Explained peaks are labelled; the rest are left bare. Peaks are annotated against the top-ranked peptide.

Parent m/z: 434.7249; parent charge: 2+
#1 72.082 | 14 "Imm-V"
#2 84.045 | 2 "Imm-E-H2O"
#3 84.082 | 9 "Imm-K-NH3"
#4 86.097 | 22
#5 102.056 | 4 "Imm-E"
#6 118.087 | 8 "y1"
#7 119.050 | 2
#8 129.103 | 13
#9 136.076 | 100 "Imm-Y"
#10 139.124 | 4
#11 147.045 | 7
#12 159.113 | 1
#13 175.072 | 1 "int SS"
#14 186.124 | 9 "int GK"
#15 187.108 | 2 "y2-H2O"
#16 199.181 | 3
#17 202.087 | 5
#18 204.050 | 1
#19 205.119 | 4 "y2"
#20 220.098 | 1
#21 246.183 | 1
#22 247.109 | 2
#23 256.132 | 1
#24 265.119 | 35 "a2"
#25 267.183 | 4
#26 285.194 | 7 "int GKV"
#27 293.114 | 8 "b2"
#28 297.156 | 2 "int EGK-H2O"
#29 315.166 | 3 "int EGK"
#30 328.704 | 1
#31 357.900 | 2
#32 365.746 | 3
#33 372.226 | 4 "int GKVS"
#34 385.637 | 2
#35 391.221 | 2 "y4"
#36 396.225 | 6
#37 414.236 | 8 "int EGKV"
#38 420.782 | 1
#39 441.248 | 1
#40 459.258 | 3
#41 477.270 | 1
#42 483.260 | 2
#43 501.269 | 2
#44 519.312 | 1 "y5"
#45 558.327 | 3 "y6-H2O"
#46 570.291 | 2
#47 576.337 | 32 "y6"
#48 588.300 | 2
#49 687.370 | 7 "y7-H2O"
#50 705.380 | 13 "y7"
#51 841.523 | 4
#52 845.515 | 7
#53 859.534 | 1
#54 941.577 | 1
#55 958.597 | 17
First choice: YEGKVSSV - 99%
Mods: none
Molecular formula: C38H61N9O14
Calculated mass: 867.4338 Da
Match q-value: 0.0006
Organism: Homo sapiens
Precursor neutral mass: 867.435 Da
Residues the ladder does not order: V5-S6

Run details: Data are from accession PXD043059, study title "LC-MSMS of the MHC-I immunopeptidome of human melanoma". In terms of species, the sample is from Homo sapiens. Sample details: extract: MHC class I immunoprecipitated peptides. Enzyme field: none; sample not digested. Spectra from orbitrap.